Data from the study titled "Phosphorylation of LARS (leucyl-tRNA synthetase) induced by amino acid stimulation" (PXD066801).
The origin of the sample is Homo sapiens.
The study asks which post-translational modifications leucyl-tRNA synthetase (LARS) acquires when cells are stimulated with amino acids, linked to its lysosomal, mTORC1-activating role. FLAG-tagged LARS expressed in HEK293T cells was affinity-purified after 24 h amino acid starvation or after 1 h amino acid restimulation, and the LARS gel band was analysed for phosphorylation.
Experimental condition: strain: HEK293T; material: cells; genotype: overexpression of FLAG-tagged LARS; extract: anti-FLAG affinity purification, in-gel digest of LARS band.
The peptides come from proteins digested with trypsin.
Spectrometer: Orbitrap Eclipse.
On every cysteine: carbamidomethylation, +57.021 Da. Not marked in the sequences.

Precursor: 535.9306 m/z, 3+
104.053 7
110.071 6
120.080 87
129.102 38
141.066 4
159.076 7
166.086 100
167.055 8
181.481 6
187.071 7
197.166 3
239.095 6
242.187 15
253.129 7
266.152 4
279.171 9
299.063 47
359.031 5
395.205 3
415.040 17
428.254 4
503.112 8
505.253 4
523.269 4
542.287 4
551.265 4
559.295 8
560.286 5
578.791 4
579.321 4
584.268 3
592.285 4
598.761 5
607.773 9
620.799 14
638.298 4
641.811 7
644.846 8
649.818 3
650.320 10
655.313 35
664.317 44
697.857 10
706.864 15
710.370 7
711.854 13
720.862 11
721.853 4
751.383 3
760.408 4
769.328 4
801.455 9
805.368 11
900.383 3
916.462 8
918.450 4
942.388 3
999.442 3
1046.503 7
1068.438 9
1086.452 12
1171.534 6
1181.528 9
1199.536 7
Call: LKGEMMDLQHGSLF
Assignment confidence: high, 99%
Mods: none
Chemical formula: C70H112N18O21S2
Precursor mass error: +0.6 ppm
Termini: one end was not made by the enzyme
Fragment assignments:
ion	m/z
imm. M	104.053
imm. H	110.071
imm. F	120.080
int. GE-CO	159.076
y1	166.086
int. GE	187.071
b2	242.187
y2	279.171
int. HGSL	395.205
b4	428.254
y5-H2O	542.287
b5	559.295
y5	560.286
b10^2+	592.285
b11^2+	620.799
b12-H2O^2+	655.313
b12^2+	664.317
b13-H2O^2+	711.854
b13^2+	720.862
b7	805.368
y8	916.462
b8	918.450
b9	1046.503